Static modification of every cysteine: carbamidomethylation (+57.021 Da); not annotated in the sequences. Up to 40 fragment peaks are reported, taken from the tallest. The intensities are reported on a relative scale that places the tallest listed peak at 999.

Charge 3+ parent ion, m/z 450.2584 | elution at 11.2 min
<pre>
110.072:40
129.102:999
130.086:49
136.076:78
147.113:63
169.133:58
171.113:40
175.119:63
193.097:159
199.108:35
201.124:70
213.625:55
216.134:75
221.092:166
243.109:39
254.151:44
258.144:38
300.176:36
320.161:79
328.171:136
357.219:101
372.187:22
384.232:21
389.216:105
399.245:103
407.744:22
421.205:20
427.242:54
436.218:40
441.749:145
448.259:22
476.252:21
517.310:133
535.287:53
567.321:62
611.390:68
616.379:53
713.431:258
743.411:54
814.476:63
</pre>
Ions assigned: 129.102 -> y1-18, 130.086 -> y1-17, 136.076 -> imm(Y), 147.113 -> y1, 199.108 -> b2-17, 216.134 -> b2, 258.144 -> y2-17, 300.176 -> y5-17^2, 320.161 -> internal GYV, 357.219 -> y6^2, 372.187 -> y3-17, 389.216 -> y3, 407.744 -> y7^2, 436.218 -> b4, 448.259 -> internal KGYV, 517.310 -> y4, 535.287 -> b5, 567.321 -> y10^2, 616.379 -> y5, 713.431 -> y6, 814.476 -> y7
Match: SKGYVTPVKNQK
Est. probability: 99%
Other candidates: -
Modified residues: none
Molecular formula: C60H101N17O18
Monoisotopic mass: 1347.7510 Da
Precursor mass error: +1.7 ppm
Backbone bonds with an ion: 8 of 11
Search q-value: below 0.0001
Precursor neutral mass: 1347.753 Da
Order taken from the database: S1-K2, G3-Y4, N10-Q11

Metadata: The sample originates from Dreissena polymorpha. Digestion protease: trypsin. Mass spectrometer used: Q Exactive HF.